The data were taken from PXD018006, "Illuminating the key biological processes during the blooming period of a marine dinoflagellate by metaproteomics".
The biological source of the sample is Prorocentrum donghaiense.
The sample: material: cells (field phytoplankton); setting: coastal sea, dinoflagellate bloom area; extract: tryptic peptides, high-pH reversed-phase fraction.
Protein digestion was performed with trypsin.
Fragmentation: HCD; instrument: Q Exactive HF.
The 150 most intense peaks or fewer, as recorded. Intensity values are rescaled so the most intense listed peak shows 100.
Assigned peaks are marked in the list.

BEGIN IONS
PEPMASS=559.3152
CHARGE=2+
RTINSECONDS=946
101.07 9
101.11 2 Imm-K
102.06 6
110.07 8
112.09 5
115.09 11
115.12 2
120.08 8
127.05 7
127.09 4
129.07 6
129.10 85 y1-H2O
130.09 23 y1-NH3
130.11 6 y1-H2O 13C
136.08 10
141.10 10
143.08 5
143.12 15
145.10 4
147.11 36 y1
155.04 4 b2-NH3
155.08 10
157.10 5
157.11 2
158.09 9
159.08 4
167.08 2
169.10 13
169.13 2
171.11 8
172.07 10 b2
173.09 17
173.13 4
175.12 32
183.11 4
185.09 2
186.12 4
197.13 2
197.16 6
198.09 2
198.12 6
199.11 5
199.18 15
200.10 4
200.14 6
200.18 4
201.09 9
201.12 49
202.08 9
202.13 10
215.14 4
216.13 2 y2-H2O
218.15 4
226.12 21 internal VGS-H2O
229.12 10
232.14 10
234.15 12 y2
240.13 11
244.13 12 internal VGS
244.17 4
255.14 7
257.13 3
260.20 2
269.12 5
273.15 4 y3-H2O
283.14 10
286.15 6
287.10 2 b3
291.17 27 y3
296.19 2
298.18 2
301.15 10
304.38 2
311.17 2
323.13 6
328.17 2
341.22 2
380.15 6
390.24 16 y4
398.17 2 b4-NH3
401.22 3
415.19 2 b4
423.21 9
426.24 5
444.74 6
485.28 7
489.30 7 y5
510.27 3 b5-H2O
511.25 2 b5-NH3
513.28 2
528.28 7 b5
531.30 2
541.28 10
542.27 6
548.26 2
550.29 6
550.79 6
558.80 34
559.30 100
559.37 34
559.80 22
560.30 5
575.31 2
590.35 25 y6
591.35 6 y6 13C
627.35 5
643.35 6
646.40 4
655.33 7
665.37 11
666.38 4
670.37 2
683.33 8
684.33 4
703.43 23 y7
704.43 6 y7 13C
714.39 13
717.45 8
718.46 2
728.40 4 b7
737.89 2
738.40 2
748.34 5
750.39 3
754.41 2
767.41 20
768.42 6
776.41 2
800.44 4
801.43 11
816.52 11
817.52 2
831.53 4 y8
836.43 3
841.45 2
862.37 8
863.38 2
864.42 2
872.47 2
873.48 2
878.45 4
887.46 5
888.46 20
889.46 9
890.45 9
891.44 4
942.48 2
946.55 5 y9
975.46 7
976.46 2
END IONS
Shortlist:
1. GNDKITVVGSK (prob. 0.99)
Modified residues: none
Elemental formula: C47H84N14O17
Error: +1.8 ppm
Matched intensity: 27%
Cleavages seen: 9 of 10
Protein: Flavodoxin-like domain-containing protein (PCOR1329_LOCUS46028, A0ABN9U9E5)
Protein positions: 207-217
Neutral mass: 1116.616 Da